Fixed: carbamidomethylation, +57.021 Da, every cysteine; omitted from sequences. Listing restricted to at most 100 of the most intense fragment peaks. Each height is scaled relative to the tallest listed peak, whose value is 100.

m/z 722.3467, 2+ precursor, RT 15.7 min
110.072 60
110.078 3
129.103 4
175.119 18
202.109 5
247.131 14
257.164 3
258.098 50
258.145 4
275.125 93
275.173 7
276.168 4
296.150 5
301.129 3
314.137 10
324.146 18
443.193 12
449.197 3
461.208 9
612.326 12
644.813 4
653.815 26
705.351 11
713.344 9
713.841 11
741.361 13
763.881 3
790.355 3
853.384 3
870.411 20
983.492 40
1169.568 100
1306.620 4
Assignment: HHWLEEAQHTR (prob. 99%)
Modifications: none | Formula: C63H90N22O18 | Calculated mass: 1442.6803 Da | Precursor error: -1.0 ppm | Bonds covered: 8 of 10 | Taxon: Myxococcus xanthus | Stretches of unproven order: A7-H9
What each peak is: H immonium at 110.072; y1 at 175.119; a2 at 247.131; b2 at 275.125; y2 at 276.168; internal HW-CO at 296.150; internal HW at 324.146; b3-H2O at 443.193; b3 at 461.208; y5 at 612.326; y10-H2O^2 at 644.813; y10^2 at 653.815; parent-H2O^2 at 713.344; parent-NH3^2 at 713.841; y6 at 741.361; y7-NH3 at 853.384; y7 at 870.411; y8 at 983.492; y9 at 1169.568; y10 at 1306.620

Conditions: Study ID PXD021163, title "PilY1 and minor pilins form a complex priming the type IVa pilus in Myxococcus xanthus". This sample is of Myxococcus xanthus DK 1622 origin. Recorded for this sample: strain: DK1622 derivative. Proteolysis was carried out with trypsin. The mass spectrometer used for acquisition was Q Exactive.